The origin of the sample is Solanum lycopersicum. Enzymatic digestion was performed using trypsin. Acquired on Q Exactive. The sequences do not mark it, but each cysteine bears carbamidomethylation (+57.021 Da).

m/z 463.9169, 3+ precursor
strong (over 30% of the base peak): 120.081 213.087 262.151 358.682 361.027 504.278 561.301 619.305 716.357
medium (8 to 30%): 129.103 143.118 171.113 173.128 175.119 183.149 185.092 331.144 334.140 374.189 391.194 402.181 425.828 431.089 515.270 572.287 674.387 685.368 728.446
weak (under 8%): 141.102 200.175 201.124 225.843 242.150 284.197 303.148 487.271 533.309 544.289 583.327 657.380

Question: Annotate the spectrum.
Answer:
- 120.08: imm F
- 143.12: internal GL-CO
- 171.11: internal GL
- 175.12: y1
- 185.09: internal PD-CO
- 200.18: a2
- 213.09: internal PD
- 262.15: y2
- 334.14: internal EFG
- 358.68: y6²⁺
- 391.19: y3
- 504.28: b4
- 533.31: a5
- 561.30: b5
- 619.31: y5
- 674.39: b6
- 716.36: y6

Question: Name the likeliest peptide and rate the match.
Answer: KVEFGLPDLESR, near certain, 99%

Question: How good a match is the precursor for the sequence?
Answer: Theoretical m/z = 463.9173, thus error = -0.8 ppm.